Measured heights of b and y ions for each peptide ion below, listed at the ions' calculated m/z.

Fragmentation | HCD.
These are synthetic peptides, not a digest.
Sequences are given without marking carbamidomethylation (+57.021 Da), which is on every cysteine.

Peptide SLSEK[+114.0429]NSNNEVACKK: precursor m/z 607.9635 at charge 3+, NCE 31
    147.113: I = 2 y1
    201.123: I = 20 b2
    275.208: I = 2 y2
    288.155: I = 2 b3
    303.176: I = 1 y5++
    424.718: I = 2 y7++
    435.238: I = 4 y3
    506.276: I = 13 y4
    525.256: I = 2 y9++
    582.277: I = 5 y10++
    605.344: I = 10 y5
    609.273: I = 2 b10++
    703.346: I = 17 y11++
    734.387: I = 4 y6
    767.868: I = 9 y12++
    811.384: I = 100 y13++
    848.429: I = 5 y7
    962.472: I = 3 y8
    1049.504: I = 3 y9
    1163.547: I = 4 y10
    1387.645: I = 1 b12

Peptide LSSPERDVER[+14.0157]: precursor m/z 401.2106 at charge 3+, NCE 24
    189.135: I = 3 y1
    201.123: I = 5 b2
    344.690: I = 1 y5++
    409.212: I = 1 y6++
    417.246: I = 1 y3
    457.738: I = 21 y7++
    501.254: I = 61 y8++
    544.770: I = 100 y9++

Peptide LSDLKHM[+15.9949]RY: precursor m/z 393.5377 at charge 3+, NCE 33
    182.081: I = 11 y1
    201.123: I = 33 b2
    311.642: I = 22 y4++
    316.150: I = 7 b3
    338.182: I = 15 y2
    375.689: I = 30 y5++
    421.215: I = 59 b7++
    432.231: I = 43 y6++
    485.218: I = 26 y3
    489.745: I = 15 y7++
    533.261: I = 54 y8++
    622.277: I = 100 y4
    750.372: I = 24 y5

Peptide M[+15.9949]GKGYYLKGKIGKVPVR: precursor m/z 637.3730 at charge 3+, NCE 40
    175.119: I = 66 y1
    186.124: I = 66 y3++
    205.064: I = 7 b2
    274.187: I = 2 y2
    333.159: I = 5 b3
    371.240: I = 50 y3
    384.758: I = 3 y7++
    390.181: I = 3 b4
    448.806: I = 3 y8++
    470.309: I = 22 y4
    477.316: I = 4 y9++
    541.364: I = 7 y10++
    553.244: I = 5 b5
    597.906: I = 3 y11++
    598.404: I = 18 y5
    655.425: I = 100 y6
    716.307: I = 6 b6
    768.509: I = 58 y7
    789.480: I = 4 y14++
    896.604: I = 12 y8
    953.625: I = 50 y9
    1081.720: I = 22 y10
    1194.804: I = 4 y11